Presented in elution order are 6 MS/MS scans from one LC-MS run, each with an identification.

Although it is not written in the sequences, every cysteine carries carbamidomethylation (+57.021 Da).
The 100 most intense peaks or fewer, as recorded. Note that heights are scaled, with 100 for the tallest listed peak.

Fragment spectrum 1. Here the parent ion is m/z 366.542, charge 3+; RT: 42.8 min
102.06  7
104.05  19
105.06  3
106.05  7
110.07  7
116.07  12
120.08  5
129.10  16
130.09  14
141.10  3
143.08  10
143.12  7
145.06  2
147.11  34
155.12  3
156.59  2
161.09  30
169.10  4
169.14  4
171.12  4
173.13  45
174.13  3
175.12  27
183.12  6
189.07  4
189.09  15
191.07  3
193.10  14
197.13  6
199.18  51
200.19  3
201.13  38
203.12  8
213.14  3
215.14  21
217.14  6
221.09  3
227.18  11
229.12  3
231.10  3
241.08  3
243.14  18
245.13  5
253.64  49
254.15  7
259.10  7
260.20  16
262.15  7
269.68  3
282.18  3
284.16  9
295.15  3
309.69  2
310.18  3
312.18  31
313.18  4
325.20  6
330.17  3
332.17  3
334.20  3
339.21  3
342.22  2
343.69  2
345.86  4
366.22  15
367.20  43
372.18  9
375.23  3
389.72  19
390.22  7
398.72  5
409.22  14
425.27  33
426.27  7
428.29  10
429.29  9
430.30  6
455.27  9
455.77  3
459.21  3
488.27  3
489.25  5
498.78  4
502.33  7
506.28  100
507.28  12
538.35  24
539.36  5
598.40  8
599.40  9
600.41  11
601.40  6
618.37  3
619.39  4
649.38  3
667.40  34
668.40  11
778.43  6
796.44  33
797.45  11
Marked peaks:
- y1 +R, 175.12
- y2 +H, 312.18
- y2++, 156.59
- y3 +I, 425.27
- y3++, 213.14
- y4 +I, 538.35
- y4++, 269.68
- y5 +E, 667.40
- y5++, 334.20
- y6 +E, 796.44
- y6++, 398.72
- y7++ +L, 455.27
- y8++ +S, 498.78
- b2 +TS, 189.09
- y2-NH3, 295.15
- y5-H2O, 649.38
- y5-H2O++, 325.20
- y6-H2O, 778.43
- y6-H2O++, 389.72
- b3-H2O, 284.16
- a2, 161.09
- internal SLE, 330.17
- internal LEE, 372.18
- internal SLEE, 459.21
- immonium E, 102.06
- immonium H, 110.07
- y2 13C, 313.18
- y6-H2O++ 13C, 390.22
- y3 13C, 426.27
- y7++ 13C, 455.77
- y4 13C, 539.36
- y5 13C, 668.40
- y6 13C, 797.45
First choice: TSLEEIIHR (0.99)
PTMs: none | Cleavages seen: 8 of 8 | Protein match: Quaternary amine transport ATP-binding protein (CKN69_11000, A0A2R8A0R0) | Observed mass: 1096.604 Da

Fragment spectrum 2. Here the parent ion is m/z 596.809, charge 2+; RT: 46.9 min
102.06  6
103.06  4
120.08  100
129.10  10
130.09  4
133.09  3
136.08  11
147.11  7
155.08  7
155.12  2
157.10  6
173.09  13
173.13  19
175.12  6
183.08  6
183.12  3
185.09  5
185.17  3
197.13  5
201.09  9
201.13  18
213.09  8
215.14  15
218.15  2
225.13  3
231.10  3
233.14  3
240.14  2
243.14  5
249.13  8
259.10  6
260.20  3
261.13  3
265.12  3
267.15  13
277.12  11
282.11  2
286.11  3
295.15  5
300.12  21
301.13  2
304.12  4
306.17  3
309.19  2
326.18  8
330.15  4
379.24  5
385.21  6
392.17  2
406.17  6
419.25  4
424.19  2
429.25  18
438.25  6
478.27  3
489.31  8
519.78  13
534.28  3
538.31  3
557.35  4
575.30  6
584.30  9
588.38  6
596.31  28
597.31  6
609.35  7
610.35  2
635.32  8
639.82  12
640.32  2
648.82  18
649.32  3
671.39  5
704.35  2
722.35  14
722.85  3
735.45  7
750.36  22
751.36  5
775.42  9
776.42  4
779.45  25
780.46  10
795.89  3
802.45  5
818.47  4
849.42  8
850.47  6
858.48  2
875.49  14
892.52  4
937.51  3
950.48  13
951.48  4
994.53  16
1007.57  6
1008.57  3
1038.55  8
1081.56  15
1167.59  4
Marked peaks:
- y1 +R, 175.12
- y2 +M, 306.17
- y3 +I, 419.25
- y4 +D, 534.28
- y5 +T, 635.32
- y6 +D, 750.36
- y7 +V, 849.42
- y8 +T, 950.48
- b2 +EL, 243.14
- b2-H2O, 225.13
- b3-H2O, 326.18
- a1, 102.06
- a2, 215.14
- y6 13C, 751.36
- y8 13C, 951.48
First choice: ELTVDTDIMR (0.90)
PTMs: none | Cleavages seen: 8 of 9 | Protein match: Regulatory protein YycH domain-containing protein (CKN69_02780, A0A5F0MG99) | Observed mass: 1191.603 Da
Likely co-fragmented peptide: EAFFEEYGFNKPNAK/3 at m/z 597.62, with y1 147.11, b2 201.09, y2 218.15, y4 429.25, y5 557.35, y6 671.39, y7 818.47, y8 875.49, y9 1038.55, y10 1167.59

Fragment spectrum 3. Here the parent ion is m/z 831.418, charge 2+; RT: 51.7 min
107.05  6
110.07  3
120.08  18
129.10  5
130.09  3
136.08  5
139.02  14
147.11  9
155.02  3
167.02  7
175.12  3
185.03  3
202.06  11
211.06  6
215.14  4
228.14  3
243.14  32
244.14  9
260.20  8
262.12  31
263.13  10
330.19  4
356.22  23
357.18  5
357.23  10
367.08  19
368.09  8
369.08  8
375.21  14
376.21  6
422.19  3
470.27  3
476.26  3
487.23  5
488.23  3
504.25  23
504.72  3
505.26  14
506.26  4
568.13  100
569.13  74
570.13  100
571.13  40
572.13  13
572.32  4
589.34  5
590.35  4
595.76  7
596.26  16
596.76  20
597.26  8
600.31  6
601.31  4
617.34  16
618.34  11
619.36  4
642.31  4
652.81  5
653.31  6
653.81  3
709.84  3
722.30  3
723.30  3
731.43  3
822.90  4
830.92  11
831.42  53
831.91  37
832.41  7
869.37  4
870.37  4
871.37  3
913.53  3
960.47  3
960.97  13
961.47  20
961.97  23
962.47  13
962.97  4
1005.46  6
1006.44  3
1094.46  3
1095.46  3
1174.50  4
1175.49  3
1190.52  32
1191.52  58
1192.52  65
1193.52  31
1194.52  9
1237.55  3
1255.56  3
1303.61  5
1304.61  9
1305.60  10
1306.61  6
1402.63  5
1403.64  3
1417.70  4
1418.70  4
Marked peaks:
- y1 +K, 147.11
- y2 +L, 260.20
- b5, 642.31
- b8 +FSE, 1005.46
- b10 +YS, 1255.56
- b11 +F, 1402.63
- y1-H2O, 129.10
- y1-NH3, 130.09
- b10-H2O, 1237.55
- prec-NH3++, 822.90
- immonium F, 120.08
- immonium Y, 136.08
- b11 13C, 1403.64
First choice: RICPDFSEYSFLK (0.90)
PTMs: only the fixed ones | Cleavages seen: 5 of 12 | Protein match: Uncharacterized protein (CKN69_13170, A0A2R8A294) | Observed mass: 1660.821 Da

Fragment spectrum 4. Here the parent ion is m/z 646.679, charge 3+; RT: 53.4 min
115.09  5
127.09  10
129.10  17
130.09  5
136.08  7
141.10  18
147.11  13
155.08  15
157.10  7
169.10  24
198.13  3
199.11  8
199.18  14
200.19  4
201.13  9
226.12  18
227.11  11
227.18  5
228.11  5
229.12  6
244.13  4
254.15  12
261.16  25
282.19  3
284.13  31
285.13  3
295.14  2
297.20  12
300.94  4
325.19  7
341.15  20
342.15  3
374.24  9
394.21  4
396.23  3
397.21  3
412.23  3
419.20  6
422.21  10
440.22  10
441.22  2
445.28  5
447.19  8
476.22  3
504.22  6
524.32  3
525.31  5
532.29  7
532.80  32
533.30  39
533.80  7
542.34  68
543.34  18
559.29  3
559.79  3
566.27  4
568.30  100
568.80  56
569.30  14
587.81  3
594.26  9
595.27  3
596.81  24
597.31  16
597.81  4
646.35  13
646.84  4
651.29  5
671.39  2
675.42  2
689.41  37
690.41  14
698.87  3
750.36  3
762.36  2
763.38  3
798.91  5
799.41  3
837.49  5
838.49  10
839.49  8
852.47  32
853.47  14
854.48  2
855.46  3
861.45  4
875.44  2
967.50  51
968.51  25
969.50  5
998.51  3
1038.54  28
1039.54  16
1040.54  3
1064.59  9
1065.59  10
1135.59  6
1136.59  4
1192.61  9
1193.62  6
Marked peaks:
- y9, 861.45
- y10 +H, 998.51
- y14++, 698.87
- y15++ +E, 763.38
- y16++ +A, 798.91
- y17++ +I, 855.46
- b2 +DI, 229.12
- a2, 201.13
- y16++ 13C, 799.41
First choice: DIIAEGIDIHGLAASTADR (0.90)
PTMs: none | Cleavages seen: 6 of 18 | Observed mass: 1937.015 Da
Likely co-fragmented peptide: VGPADYFPALNK/2 at m/z 646.35, with y1 147.11, b2 157.10, b3 254.15, y2 261.16, b4 325.19, y3 374.24, b5 440.22, y4 445.28, y5 542.34, y6 689.41, b7 750.36, y7 852.47, y8 967.50, y9 1038.54, y10 1135.59, y11 1192.61

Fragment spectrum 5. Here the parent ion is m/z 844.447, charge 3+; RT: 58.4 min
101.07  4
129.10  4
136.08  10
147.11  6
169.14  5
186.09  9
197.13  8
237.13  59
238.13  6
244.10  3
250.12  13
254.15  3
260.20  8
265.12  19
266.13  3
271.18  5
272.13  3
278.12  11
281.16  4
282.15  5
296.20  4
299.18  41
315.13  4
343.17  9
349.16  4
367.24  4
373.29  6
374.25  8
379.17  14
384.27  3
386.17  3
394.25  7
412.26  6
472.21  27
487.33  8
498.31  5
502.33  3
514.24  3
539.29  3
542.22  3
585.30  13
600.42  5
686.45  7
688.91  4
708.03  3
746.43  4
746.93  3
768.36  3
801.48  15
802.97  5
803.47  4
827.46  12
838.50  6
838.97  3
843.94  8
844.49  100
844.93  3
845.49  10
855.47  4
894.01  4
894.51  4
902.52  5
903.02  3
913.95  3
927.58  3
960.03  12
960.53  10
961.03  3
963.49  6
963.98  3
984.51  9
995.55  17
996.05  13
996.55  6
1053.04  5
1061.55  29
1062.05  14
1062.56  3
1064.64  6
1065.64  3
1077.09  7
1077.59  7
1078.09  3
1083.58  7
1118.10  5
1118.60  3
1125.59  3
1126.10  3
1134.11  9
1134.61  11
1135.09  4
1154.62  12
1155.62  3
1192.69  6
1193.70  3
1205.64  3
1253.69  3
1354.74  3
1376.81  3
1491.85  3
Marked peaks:
- y1 +K, 147.11
- y2 +L, 260.20
- y3 +N, 374.25
- y4 +L, 487.33
- y5 +I, 600.42
- y8 +NNV, 927.58
- y9 +H, 1064.64
- y10 +Q, 1192.69
- y12 +AI, 1376.81
- y12++, 688.91
- y13 +D, 1491.85
- y13++, 746.43
- y14++ +I, 802.97
- y15++ +A, 838.50
- y16++ +Q, 902.52
- y17++ +D, 960.03
- y18++ +A, 995.55
- y19++ +Y, 1077.09
- y20++ +N, 1134.11
- b2 +TY, 265.12
- b3 +N, 379.17
- y1-H2O, 129.10
- y16-NH3++, 894.01
- y20-NH3++, 1125.59
- a2, 237.13
- internal ADQ, 315.13
- internal NYA, 349.16
- internal ADQA, 386.17
- immonium Q, 101.07
- immonium Y, 136.08
- a2 13C, 238.13
- b2 13C, 266.13
- y13++ 13C, 746.93
- y14++ 13C, 803.47
- y16-NH3++ 13C, 894.51
- y16++ 13C, 903.02
- y17++ 13C, 960.53
- y17++ 13C2, 961.03
- y18++ 13C, 996.05
- y18++ 13C2, 996.55
- y9 13C, 1065.64
- y19++ 13C, 1077.59
- y19++ 13C2, 1078.09
- y20-NH3++ 13C, 1126.10
- y10 13C, 1193.70
First choice: TYNYADQAIDAIQHNNVILNLK (0.99)
PTMs: none | Cleavages seen: 17 of 21 | Protein match: DNA-binding response regulator (CKN69_08240, A0A2R7ZZC3) | Observed mass: 2530.319 Da
Likely co-fragmented peptide: QGIIPVVNENDTVAVEELDHLTK/3 at m/z 845.12, with b2 186.09, b3 299.18, b4 412.26, y4 498.31, y7 855.47, y8 984.51, y9 1083.58, y10 1154.62, y11 1253.69, y12 1354.74

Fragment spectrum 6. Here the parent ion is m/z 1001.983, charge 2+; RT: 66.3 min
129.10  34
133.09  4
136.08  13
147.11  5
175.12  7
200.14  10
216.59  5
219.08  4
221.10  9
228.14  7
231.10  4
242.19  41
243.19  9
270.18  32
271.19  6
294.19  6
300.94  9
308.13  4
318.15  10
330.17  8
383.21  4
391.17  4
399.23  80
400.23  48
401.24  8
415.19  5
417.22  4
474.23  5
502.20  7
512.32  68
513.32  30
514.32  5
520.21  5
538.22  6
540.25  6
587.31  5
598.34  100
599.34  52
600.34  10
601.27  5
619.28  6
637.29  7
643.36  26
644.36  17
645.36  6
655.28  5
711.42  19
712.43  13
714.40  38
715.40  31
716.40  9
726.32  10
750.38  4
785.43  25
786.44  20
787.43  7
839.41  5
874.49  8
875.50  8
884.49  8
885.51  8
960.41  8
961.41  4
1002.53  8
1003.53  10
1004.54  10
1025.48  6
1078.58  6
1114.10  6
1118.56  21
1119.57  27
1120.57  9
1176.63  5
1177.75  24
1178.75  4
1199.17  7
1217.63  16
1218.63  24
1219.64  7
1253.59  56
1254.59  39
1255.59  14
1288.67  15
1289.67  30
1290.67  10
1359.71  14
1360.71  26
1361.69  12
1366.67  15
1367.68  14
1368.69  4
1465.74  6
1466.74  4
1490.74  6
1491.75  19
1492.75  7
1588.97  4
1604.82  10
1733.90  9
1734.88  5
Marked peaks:
- y1 +K, 147.11
- y2 +F, 294.19
- y4 +MD, 540.25
- y5 +D, 655.28
- y6 +A, 726.32
- y7 +I, 839.41
- y8 +W, 1025.48
- y10 +PM, 1253.59
- y11 +L, 1366.67
- y12 +V, 1465.74
- b2 +YG, 221.10
- b3 +S, 308.13
- b5 +TE, 538.22
- b6 +V, 637.29
- b7 +L, 750.38
- y1-H2O, 129.10
- b4-H2O, 391.17
- b5-H2O, 520.21
- b6-H2O, 619.28
- immonium Y, 136.08
- y10 13C, 1254.59
- y10 13C2, 1255.59
- y11 13C, 1367.68
- y11 13C2, 1368.69
- y12 13C, 1466.74
First choice: YGSTEVLPMWIADMDFK (0.99)
PTMs: none | Cleavages seen: 12 of 16 | Observed mass: 2001.951 Da

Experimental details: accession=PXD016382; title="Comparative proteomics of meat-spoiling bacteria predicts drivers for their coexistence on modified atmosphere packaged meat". Experimental condition: material: bacterial cells; medium: meat simulation medium; time: exponential growth phase. Proteolysis: trypsin. The fragmentation method was HCD, and the measurements were made on Q Exactive HF-X.